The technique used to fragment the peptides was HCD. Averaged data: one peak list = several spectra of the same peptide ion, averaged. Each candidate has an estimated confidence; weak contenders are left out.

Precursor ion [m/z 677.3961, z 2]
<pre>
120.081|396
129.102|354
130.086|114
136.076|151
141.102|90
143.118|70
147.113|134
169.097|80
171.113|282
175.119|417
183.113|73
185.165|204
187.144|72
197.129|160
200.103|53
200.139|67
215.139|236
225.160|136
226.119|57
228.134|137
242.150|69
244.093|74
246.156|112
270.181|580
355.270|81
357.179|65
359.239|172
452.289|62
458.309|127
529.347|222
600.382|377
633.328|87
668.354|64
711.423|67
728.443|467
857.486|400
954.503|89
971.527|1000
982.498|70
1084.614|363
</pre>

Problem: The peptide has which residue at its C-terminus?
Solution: Arginine (R)

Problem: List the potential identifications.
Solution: LGVINEQAAVLAR
Confidence: 0.99
Runners-up: none found

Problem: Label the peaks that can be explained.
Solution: 143.118 = a2, 171.113 = b2, 175.119 = y1, 200.103 = internal-QA, 200.139 = internal-IN-CO, 228.134 = internal-IN, 242.150 = internal-AAV, 244.093 = internal-NE, 246.156 = y2, 270.181 = b3, 357.179 = internal-INE, 359.239 = y3, 458.309 = y4, 529.347 = y5, 600.382 = y6, 728.443 = y7, 857.486 = y8, 954.503 = y9-NH3, 971.527 = y9, 1084.614 = y10

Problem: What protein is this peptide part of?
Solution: Uncharacterized protein YccU (yccU, P75874), residues 102 to 114.

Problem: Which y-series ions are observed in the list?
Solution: y1, y2, y3, y4, y5, y6, y7, y8, y9 and y10.

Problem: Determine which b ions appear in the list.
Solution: b2 and b3.